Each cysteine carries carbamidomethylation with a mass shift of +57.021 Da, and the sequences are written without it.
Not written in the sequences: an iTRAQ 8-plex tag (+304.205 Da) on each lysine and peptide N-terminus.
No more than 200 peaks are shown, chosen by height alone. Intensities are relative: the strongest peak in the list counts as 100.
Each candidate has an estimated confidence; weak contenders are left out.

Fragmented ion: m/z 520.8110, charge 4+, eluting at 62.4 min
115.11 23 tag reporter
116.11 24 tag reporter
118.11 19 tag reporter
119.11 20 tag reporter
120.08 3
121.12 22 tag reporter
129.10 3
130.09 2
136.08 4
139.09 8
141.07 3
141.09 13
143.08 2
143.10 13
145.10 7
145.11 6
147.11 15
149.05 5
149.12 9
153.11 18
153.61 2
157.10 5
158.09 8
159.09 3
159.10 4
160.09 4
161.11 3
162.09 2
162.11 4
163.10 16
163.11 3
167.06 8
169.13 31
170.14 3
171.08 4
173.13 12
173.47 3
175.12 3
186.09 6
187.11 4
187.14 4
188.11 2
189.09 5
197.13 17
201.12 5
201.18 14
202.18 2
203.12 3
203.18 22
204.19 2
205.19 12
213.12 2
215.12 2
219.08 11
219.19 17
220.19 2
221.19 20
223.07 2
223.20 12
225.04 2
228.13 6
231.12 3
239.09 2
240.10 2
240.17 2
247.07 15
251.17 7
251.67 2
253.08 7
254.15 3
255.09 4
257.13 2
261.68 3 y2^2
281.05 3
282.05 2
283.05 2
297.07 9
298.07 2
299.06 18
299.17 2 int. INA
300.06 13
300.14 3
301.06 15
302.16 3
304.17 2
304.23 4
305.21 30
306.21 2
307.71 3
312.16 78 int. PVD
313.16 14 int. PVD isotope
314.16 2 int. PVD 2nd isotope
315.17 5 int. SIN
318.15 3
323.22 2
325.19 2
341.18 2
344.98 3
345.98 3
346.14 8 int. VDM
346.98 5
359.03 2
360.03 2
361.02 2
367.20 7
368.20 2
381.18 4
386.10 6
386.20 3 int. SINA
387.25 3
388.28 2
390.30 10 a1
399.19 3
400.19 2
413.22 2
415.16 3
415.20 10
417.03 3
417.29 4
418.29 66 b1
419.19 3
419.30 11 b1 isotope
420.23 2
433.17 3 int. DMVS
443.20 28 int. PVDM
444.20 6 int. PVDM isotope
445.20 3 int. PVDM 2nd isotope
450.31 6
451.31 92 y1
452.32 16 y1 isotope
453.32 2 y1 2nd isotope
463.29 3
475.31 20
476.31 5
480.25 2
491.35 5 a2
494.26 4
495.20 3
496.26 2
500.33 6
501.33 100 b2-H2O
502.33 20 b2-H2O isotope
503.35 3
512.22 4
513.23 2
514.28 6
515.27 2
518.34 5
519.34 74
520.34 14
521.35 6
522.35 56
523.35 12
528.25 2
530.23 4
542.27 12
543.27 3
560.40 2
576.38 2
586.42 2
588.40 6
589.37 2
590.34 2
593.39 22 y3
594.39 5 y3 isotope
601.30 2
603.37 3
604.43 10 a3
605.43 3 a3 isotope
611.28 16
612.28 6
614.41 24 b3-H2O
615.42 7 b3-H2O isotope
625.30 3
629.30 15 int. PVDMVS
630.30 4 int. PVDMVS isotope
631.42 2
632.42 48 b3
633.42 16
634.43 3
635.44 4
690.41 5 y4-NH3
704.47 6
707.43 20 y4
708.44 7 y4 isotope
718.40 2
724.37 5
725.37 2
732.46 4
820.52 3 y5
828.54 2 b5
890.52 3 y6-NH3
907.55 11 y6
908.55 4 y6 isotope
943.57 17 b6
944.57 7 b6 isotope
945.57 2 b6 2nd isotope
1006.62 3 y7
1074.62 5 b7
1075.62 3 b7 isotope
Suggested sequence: ITIPVDMVSINAAK (99%)
Modifications: only the fixed ones | Chemical formula: C79[13C]14H162N22[15N]2O26S | Theoretical neutral mass: 2079.2223 Da | Precursor error: -3.6 ppm | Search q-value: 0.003

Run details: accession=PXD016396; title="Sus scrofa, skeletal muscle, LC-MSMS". Source species: Sus scrofa domesticus. Sample conditions: run type: fraction series; strain: Duroc x Landrace x Large White crossbred; material: longissimus dorsi skeletal muscle; multiplexed diets: control (1.31% lysine), lysine deficiency (0.83% lysine), lysine rescue, pooled reference; fraction: 8. Protease used: trypsin. Instrument: Orbitrap Fusion; fragmentation: HCD.